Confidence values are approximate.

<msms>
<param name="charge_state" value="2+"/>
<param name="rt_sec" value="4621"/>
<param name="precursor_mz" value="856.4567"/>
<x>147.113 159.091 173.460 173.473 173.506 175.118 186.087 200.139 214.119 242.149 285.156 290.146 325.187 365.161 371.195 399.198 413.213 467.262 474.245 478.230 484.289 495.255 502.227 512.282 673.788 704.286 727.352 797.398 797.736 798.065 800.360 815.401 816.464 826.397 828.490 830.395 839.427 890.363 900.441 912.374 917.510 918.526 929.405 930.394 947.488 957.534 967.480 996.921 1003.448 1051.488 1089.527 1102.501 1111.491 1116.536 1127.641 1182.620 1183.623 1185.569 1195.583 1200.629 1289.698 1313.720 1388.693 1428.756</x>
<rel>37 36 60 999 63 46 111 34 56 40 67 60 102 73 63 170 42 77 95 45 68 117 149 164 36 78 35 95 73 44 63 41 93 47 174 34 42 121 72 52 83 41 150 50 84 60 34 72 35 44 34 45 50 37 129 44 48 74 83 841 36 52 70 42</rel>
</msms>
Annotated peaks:
y1: 147.11
y7: 816.46
y8: 917.51
y11: 1200.63
y12: 1313.72
b2: 186.09
b3: 285.16
b4: 399.20
b5: 512.28
y11-H2O: 1182.62
b5-NH3: 495.26
a5: 484.29
NIP internal: 325.19
y11-H2O M+1: 1183.62
Putative IDs:
#1 ANVNIPADTPLMLQSK, probability 90%
Modified residues: none | Elemental formula: C74H126N20O24S | Theoretical neutral mass: 1710.8975 Da | Precursor mass error: +0.8 ppm | Explained intensity: 33% | Measured neutral mass: 1710.899 Da | Residues whose order the peaks leave open: A1-N2, P6-D8, P10-S15

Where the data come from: The sample analysed here came from Sus scrofa. Experimental condition: material: vocal fold; treatment: native (not decellularized). Cleaved with trypsin. Which instrument? Orbitrap Fusion.